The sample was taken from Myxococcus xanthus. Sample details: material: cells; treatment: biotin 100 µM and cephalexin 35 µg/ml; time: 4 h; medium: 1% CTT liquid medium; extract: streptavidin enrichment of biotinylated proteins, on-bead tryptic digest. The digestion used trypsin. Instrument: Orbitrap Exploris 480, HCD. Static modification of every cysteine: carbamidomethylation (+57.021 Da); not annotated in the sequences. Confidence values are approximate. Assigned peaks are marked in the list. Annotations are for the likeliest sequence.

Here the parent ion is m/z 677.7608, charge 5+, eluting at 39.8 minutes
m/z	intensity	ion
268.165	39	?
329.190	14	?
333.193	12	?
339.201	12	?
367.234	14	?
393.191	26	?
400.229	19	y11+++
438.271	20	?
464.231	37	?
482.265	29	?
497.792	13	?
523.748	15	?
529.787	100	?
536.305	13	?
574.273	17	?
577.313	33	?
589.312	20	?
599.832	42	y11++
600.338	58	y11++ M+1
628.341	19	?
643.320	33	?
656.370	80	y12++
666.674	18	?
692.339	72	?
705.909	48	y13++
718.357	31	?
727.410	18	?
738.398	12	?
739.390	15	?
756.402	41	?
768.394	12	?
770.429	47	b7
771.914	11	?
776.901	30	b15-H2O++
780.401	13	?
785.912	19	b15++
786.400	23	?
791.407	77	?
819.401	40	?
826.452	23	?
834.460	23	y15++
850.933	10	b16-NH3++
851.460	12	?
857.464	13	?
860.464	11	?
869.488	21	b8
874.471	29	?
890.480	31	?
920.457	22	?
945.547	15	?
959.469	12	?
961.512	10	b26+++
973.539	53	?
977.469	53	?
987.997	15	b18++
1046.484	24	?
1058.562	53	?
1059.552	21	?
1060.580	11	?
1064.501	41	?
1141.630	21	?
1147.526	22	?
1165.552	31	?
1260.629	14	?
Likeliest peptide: RPEATSKVEELATGTFQEVILDRVDPAGVTR (probable)
PTMs: none
Monoisotopic mass: 3383.7685 Da
Bond coverage: 8 of 30
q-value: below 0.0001
Neutral mass: 3383.768 Da
Probably mixed in: INTQWLLTSGTTEANAWK, charge 3, m/z 678.68; its peaks: 333.193 = y2, 589.312 = y5, 643.320 = b5, 718.357 = y6, 756.402 = b6, 819.401 = y7, 920.457 = y8, 977.469 = y9, 1064.501 = y10, 1165.552 = y11